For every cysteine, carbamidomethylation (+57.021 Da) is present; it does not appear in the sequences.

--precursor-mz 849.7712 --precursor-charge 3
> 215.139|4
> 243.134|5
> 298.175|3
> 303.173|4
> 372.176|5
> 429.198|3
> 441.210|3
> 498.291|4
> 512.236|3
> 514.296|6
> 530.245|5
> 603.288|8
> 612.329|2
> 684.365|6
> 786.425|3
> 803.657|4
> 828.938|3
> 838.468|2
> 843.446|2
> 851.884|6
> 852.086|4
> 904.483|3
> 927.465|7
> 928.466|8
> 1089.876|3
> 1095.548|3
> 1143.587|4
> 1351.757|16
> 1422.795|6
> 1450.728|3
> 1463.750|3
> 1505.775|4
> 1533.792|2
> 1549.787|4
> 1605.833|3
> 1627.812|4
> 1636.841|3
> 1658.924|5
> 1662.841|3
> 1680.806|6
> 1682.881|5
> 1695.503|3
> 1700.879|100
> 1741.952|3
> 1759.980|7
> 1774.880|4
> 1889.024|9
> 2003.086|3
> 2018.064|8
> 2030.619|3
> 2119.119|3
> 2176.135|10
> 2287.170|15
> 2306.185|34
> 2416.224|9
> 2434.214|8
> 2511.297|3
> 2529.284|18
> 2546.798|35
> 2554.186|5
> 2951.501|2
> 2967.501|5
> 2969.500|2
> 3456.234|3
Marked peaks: 215.139 a2 | 243.134 b2 | 372.176 b3 | 429.198 b4 | 512.236 b5-H2O | 530.245 b5 | 1658.924 y14 | 1759.980 y15 | 1889.024 y16 | 2018.064 y17 | 2119.119 y18 | 2176.135 y19 | 2287.170 y20-H2O | 2416.224 y21-H2O | 2434.214 y21
Possible identities:
1. LEEGTEETSETLEKLREELAIK [90%]
Modifications: none
Formula: C108H183N27O43
Monoisotopic mass: 2546.2963 Da
Precursor mass error: -1.8 ppm
Intensity explained: 21%
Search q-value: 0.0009
From protein: Golgin subfamily A member 3 (GOLGA3, Q08378)
Organism: Homo sapiens
Neutral mass: 2546.292 Da

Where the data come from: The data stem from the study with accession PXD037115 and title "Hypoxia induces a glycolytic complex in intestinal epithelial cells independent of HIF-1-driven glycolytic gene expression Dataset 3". Taxonomy: Homo sapiens. Recorded for this sample: strain: Caco-2; material: cells. enzyme=trypsin. Acquired on Q Exactive. The software merged each recognised isotope cluster into one peak at charge 1.